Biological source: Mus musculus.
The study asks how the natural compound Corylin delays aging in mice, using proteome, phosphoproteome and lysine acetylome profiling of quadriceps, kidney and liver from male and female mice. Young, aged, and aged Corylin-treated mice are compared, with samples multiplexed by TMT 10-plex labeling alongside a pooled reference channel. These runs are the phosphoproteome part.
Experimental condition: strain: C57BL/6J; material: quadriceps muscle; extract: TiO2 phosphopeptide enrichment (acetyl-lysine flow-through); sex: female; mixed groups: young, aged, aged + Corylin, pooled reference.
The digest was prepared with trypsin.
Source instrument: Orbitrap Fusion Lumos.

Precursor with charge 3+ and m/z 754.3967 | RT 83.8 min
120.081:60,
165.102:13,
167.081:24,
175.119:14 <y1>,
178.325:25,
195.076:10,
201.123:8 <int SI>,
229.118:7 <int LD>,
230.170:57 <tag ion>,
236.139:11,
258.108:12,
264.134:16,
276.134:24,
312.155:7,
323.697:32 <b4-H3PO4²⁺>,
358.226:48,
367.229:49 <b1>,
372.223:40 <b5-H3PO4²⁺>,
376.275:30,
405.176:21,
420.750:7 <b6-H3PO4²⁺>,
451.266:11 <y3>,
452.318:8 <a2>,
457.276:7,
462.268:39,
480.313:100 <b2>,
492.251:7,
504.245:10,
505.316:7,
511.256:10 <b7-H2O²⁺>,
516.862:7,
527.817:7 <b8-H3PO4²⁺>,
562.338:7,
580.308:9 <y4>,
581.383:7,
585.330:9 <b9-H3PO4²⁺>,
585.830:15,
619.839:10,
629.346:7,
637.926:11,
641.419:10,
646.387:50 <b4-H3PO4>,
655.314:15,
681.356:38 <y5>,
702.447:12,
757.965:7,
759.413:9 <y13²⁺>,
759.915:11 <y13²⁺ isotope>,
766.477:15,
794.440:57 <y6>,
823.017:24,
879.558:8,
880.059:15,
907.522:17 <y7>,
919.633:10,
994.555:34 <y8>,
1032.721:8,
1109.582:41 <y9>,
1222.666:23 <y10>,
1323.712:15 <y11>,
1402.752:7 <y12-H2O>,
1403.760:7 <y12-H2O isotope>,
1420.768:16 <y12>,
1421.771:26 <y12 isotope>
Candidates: {"(tmt)-HLPS(ph)PPTLDSIITEYLR": 0.99}
Mods: a TMT 6/10/11-plex tag on the N-terminus and phosphorylation on S4
Molecular formula: C97[13C]4H163N23[15N]O32P
Matched intensity: 56%
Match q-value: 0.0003
Protein match: DDB1- and CUL4-associated factor 1 (Dcaf1, Q80TR8)
Position in protein: 996-1012
Precursor neutral mass: 2260.168 Da